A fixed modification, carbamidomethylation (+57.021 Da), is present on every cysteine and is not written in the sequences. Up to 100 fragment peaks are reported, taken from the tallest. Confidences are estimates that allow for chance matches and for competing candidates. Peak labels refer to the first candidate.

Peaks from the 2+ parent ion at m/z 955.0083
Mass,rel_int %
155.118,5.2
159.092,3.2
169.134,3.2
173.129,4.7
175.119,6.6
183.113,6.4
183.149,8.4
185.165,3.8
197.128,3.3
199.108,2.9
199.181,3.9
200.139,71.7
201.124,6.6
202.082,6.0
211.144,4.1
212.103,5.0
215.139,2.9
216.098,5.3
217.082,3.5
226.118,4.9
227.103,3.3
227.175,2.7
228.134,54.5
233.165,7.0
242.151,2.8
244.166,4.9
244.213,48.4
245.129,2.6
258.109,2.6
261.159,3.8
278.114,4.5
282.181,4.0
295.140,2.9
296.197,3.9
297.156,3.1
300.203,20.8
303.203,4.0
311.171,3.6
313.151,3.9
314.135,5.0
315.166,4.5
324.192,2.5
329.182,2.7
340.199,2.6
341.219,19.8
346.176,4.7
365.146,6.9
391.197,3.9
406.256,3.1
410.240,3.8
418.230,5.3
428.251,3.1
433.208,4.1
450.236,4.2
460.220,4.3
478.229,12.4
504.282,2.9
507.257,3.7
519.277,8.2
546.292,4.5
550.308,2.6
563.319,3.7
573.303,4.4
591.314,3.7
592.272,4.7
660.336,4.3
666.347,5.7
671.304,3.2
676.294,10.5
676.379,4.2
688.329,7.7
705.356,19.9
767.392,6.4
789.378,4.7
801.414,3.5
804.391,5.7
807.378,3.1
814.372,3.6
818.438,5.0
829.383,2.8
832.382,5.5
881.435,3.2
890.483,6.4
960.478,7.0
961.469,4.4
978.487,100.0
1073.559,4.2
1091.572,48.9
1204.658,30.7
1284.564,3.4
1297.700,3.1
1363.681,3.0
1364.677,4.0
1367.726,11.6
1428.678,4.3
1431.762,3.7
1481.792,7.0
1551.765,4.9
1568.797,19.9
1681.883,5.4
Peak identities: y9 (978.487), a2 (200.139), b2 (228.134), y10 (1091.572), y11 (1204.658), b6 (705.356), y14 (1568.797), b3 (341.219), int(ISNY) (478.229), y12 (1367.726), int(PNTFTD) (676.294), int(LP-CO) (183.149), y5 (519.277), b6-NH3 (688.329), y9-H2O (960.478), int(SNY) (365.146), int(IS) (201.124), int(IS-H2O) (183.113), y7 (767.392), int(SN) (202.082), y6 (666.347), y15 (1681.883), int(NT) (216.098), y4 (418.230), int(PN) (212.103), b7 (818.438), y14-NH3 (1551.765), int(IS-CO) (173.129), int(NY) (278.114), int(ISN) (315.166), y10²⁺ (546.292), y9-NH3 (961.469), int(PNTF) (460.220), y10-H2O (1073.559), int(LP) (211.144), y3 (303.203), int(PNT) (313.151), int(II-CO) (199.181), int(NYI) (391.197), b4-H2O (410.240), int(TD) (217.082), b7-NH3 (801.414), y8 (881.435), b4 (428.251), int(ISN-H2O) (297.156), int(NYIL) (504.282), int(PNT-H2O) (295.140), int(II) (227.175), b3-NH3 (324.192)
Suggested sequence: NIISNYILPNTFTDGVK 0.99
PTMs: none
Molecular formula: C87H137N21O27
Mass error: +1.4 ppm
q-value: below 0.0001
Order not shown by the fragments: N1-I2, G15-K17

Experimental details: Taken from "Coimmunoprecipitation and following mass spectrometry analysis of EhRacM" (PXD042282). Source species: Entamoeba histolytica HM-1:IMSS. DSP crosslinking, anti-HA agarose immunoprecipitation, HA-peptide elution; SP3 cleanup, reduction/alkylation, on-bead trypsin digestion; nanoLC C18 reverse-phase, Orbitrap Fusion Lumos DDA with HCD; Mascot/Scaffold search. Sample conditions: strain: HM-1:IMSS; material: trophozoites; genotype: empty vector (pEhEx-HA mock); treatment: DSP crosslinking; medium: BIS medium; extract: anti-HA co-immunoprecipitation eluate. The digest was prepared with trypsin. Tandem mass spectra were obtained on Orbitrap Fusion Lumos.